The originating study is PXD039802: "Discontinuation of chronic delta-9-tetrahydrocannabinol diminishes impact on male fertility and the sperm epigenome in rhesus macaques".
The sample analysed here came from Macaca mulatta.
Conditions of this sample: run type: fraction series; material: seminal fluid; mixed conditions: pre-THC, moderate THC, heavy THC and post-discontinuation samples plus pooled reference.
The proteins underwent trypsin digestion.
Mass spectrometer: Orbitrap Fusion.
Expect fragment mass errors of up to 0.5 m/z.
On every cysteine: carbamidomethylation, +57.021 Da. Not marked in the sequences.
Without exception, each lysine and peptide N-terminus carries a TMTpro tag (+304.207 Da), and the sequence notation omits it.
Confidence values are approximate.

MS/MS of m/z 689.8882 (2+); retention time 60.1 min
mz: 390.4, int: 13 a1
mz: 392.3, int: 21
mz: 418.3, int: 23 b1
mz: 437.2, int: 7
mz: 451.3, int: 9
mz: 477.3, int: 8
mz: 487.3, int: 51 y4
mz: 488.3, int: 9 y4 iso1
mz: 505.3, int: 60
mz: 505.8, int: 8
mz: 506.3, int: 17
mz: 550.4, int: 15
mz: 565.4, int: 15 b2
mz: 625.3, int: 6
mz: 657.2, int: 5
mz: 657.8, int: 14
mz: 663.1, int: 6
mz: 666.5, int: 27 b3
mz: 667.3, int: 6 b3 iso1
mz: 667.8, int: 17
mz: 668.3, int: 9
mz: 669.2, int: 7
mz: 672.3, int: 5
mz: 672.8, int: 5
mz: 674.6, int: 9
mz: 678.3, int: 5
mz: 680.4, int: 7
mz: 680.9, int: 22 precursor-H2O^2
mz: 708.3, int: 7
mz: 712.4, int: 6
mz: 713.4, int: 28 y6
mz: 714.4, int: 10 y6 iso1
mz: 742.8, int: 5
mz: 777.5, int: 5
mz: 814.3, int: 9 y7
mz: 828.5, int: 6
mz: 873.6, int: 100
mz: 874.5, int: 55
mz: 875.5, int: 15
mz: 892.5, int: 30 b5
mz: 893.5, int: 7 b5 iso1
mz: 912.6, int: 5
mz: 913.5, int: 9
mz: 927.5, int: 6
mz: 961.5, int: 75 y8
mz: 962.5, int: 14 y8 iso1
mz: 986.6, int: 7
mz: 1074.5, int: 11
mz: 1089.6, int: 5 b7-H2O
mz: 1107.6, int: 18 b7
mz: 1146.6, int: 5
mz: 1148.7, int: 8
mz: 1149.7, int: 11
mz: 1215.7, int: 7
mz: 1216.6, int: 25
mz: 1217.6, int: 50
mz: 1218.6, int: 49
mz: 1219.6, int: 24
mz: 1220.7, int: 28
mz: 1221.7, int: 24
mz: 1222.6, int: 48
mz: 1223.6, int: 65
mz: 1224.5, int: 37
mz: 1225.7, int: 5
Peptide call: IFTPETNPR, probability 98%
Molecular formula: C56[13C]7H100N14[15N]2O18
Precursor error: +3.0 ppm
Intensity explained: 29%
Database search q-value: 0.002
Order not fixed by the main ion series: P4-E5, T6-N7, P8-R9